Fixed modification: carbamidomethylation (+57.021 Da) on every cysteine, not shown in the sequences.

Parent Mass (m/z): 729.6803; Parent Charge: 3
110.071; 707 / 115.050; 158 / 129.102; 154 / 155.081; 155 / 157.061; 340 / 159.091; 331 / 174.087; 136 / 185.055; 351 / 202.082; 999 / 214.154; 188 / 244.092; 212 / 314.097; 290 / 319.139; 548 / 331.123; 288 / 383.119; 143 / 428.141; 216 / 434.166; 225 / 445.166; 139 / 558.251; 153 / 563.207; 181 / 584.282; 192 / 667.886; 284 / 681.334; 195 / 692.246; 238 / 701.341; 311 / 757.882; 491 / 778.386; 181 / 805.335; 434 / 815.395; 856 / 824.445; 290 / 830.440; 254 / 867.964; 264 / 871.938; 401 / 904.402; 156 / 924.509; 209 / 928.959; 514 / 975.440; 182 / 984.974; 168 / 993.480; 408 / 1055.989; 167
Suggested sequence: SNENLDLARAQAVLEEDHY, probability 99%
Mods: none
Chemical formula: C92H143N27O35
Theoretical neutral mass: 2186.0240 Da
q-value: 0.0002
From protein: Lon protease homolog, mitochondrial (LONP1, P36776)
Measured neutral mass: 2186.019 Da
Stretches of unproven order: S1-N2, A8-Q11, H18-Y19
Assignments: 110.071 = imm(H) | 174.087 = a2 | 185.055 = b2-NH3 | 202.082 = b2 | 244.092 = internal NE | 314.097 = b3-NH3 | 319.139 = y2 | 331.123 = b3 | 428.141 = b4-NH3 | 434.166 = y3 | 445.166 = b4 | 558.251 = b5 | 563.207 = y4 | 692.246 = y5 | 701.341 = y12++ | 757.882 = y13++ | 805.335 = y6 | 815.395 = y14++ | 871.938 = y15++ | 904.402 = y7 | 928.959 = y16++ | 975.440 = y8 | 984.974 = y17-NH3++ | 993.480 = y17++

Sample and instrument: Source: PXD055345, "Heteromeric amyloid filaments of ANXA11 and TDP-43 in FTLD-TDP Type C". Source organism: Homo sapiens. Recorded for this sample: material: prefrontal cortex, sarkosyl-insoluble filament extract; clinical group: FTLD-TDP type C; extract: sarkosyl-insoluble, chymotrypsin digest; fraction: 2. The digestion used chymotrypsin. Mass spectrometer: Q Exactive Plus. Fragmentation method: HCD.